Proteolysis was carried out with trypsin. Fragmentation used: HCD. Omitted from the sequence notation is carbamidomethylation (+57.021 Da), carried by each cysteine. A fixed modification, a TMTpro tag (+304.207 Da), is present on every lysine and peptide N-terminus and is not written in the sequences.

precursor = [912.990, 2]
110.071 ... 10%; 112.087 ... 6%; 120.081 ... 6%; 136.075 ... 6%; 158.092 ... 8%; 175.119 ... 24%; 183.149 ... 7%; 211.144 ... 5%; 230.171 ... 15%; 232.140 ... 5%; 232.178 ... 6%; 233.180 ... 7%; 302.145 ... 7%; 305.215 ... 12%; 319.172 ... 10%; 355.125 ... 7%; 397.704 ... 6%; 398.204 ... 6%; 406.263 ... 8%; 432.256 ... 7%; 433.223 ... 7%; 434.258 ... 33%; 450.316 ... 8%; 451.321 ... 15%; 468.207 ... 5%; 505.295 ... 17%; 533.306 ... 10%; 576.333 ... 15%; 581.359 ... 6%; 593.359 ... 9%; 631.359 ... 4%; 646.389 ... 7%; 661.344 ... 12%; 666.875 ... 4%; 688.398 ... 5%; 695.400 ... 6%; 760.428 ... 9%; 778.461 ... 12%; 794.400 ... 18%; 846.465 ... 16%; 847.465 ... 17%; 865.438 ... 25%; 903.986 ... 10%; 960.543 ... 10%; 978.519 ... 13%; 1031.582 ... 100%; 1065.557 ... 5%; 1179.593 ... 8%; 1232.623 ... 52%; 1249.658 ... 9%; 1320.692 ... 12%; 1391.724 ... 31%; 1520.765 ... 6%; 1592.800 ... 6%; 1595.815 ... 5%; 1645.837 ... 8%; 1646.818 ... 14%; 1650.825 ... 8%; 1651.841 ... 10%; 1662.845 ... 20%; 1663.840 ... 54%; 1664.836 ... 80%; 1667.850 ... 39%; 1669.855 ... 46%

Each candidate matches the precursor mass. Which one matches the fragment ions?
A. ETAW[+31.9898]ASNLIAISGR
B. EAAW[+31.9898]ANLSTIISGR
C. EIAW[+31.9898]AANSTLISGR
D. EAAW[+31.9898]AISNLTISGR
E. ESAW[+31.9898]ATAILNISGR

Choice D (EAAW[+31.9898]AISNLTISGR).

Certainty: highly likely, 90%
Ion assignments: 112.09 immonium R-NH3 | 158.09 y1-NH3 | 175.12 y1 | 232.14 y2 | 302.15 y3-NH3 | 305.22 intact tag | 319.17 y3 | 406.26 a1 | 432.26 y4 | 434.26 b1 | 505.30 b2 | 533.31 y5 | 576.33 b3 | 646.39 y6 | 760.43 y7 | 794.40 b4 | 847.47 y8 | 865.44 b5 | 903.99 p-H2O^2 | 960.54 y9 | 978.52 b6 | 1031.58 y10 | 1065.56 b7 | 1179.59 b8 | 1232.62 y11-NH3 | 1249.66 y11 | 1320.69 y12 | 1391.72 y13